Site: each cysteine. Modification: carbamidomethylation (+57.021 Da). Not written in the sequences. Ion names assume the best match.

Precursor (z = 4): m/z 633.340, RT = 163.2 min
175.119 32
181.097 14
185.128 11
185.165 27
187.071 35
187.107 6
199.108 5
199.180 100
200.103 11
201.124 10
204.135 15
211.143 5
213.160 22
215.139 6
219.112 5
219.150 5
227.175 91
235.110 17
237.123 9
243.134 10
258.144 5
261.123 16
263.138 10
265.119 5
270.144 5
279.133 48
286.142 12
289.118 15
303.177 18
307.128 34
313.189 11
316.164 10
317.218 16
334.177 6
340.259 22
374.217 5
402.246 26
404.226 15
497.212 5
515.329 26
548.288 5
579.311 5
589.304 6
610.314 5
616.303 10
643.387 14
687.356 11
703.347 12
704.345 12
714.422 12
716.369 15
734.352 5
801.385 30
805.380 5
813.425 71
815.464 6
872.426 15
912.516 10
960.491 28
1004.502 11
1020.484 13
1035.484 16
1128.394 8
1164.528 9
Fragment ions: 175.119 y_1, 303.177 y_2, 402.246 y_3, 515.329 y_4, 643.387 y_5, 714.422 y_6, 815.464 y_7, 912.516 y_8, 185.128 b_2, 313.189 b_3
ID: LAQQYYLVYHEPIPTAQLVQR (almost certain, 99%)
Theoretical neutral mass: 2529.3380 Da
Bond coverage: 10 of 20
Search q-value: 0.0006
Taxon: Taeniopygia guttata
Precursor neutral mass: 2529.331 Da
Order taken from the database: L1-A2, Q4-I13

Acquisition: Sampled organism(s): Taeniopygia guttata. Gonads dounced in RIPA buffer, 150 µg protein run on NuPAGE gel, 4 molecular-weight fractions per sample, in-gel trypsin digestion, StageTip desalting; EASY-nLC 1200 C18 215-min gradient, Q Exactive HF Top20 DDA, MaxQuant LFQ. Sample details: run type: fraction series; extract: RIPA buffer protein extract, SDS-PAGE in-gel tryptic digest. Digestion of the proteins employed trypsin. Fragment ions were generated by HCD.